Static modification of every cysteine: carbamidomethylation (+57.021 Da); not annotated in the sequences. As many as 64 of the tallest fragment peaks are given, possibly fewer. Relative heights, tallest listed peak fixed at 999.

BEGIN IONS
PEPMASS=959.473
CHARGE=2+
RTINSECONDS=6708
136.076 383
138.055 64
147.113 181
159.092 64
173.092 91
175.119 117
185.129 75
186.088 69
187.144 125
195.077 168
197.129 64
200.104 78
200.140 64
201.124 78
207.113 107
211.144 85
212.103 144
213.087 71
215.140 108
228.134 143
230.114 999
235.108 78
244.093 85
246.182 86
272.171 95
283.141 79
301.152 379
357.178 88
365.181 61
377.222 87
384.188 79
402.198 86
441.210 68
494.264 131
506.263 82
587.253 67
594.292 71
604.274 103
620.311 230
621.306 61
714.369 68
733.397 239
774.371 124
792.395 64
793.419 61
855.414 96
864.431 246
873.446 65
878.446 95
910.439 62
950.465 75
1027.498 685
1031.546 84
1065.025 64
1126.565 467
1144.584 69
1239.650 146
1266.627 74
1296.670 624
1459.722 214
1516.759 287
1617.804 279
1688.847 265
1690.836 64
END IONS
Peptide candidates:
1. TQATGYGLVYMLNEMVK (0.99)
PTMs: none | Molecular formula: C85H136N20O26S2 | Measured neutral mass: 1916.931 Da | Order taken from the database: T1-Q2
Fragment ions:
| m/z | ion |
|---|---|
| 136.076 | immonium Y |
| 147.113 | y1 |
| 173.092 | int AT |
| 200.104 | int QA |
| 200.140 | int LN-CO |
| 212.103 | b2-H2O |
| 213.087 | b2-NH3 |
| 228.134 | int LN |
| 230.114 | b2 |
| 244.093 | int NE |
| 246.182 | y2 |
| 283.141 | b3-H2O |
| 301.152 | b3 |
| 357.178 | int LNE |
| 377.222 | y3 |
| 384.188 | b4-H2O |
| 402.198 | b4 |
| 441.210 | b5-H2O |
| 506.263 | y4 |
| 604.274 | b6-H2O |
| 620.311 | y5 |
| 733.397 | y6 |
| 774.371 | b8-H2O |
| 792.395 | b8 |
| 864.431 | y7 |
| 873.446 | b9-H2O |
| 950.465 | parent-H2O²⁺ |
| 1027.498 | y8 |
| 1126.565 | y9 |
| 1239.650 | y10 |
| 1296.670 | y11 |
| 1459.722 | y12 |
| 1516.759 | y13 |
| 1617.804 | y14 |
| 1688.847 | y15 |

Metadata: Protease for the digest: trypsin.